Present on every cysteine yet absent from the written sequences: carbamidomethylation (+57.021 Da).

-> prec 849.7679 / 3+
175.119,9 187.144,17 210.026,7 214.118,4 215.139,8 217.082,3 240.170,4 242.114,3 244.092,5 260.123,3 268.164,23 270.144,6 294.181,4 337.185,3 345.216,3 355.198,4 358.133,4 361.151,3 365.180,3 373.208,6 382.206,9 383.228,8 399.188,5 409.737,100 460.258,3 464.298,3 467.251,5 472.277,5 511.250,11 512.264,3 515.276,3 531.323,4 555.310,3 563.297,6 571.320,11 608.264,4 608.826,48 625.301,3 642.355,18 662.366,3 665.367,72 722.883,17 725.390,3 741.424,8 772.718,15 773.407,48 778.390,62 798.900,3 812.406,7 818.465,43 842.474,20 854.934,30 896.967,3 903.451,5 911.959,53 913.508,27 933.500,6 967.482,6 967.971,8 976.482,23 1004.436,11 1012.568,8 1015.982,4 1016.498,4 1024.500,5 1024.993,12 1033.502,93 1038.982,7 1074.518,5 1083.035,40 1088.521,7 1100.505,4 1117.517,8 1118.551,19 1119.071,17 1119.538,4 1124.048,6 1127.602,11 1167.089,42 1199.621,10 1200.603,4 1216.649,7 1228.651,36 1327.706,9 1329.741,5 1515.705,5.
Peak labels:
m/z 175.12: y1
m/z 187.14: a2
m/z 214.12: internal VN
m/z 215.14: b2
m/z 217.08: internal TD
m/z 244.09: internal NE
m/z 268.16: internal PAV
m/z 270.14: internal TPA
m/z 294.18: b3-H2O
m/z 358.13: internal NEN
m/z 382.21: internal PAVN
m/z 383.23: b4
m/z 399.19: internal PVSN[Deamidated]
m/z 409.74: y7^2
m/z 467.25: y8^2
m/z 511.25: internal PAVNE
m/z 531.32: y5
m/z 608.83: y11^2
m/z 665.37: y12^2
m/z 722.88: y13^2
m/z 725.39: b7
m/z 773.41: y14^2
m/z 778.39: y21^3
m/z 818.47: y7
m/z 854.93: y15^2
m/z 903.45: y16-NH3^2
m/z 911.96: y16^2
m/z 933.50: y8
m/z 967.48: y17-H2O^2
m/z 967.97: y17-NH3^2
m/z 976.48: y17^2
m/z 1024.50: y18-H2O^2
m/z 1024.99: y18-NH3^2
m/z 1033.50: y18^2
m/z 1074.52: y19-NH3^2
m/z 1083.04: y19^2
m/z 1118.55: y20^2
m/z 1167.09: y21^2
m/z 1199.62: y11-NH3
m/z 1216.65: y11
m/z 1329.74: y12
Best hit: LTPAVNENYTDIPVSN[Deamidated]MRATIAR 99%
Calculated monoisotopic mass: 2546.2799 Da
Precursor error: +0.8 ppm
Intensity explained: 73%
Cleavages seen: 15 of 22
Observed mass: 2546.282 Da

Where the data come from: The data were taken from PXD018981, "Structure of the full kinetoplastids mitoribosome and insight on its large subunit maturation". The study's record names Leishmania tarentolae and Trypanosoma cruzi cruzi. Enzyme: trypsin. Instrument of acquisition: Q Exactive.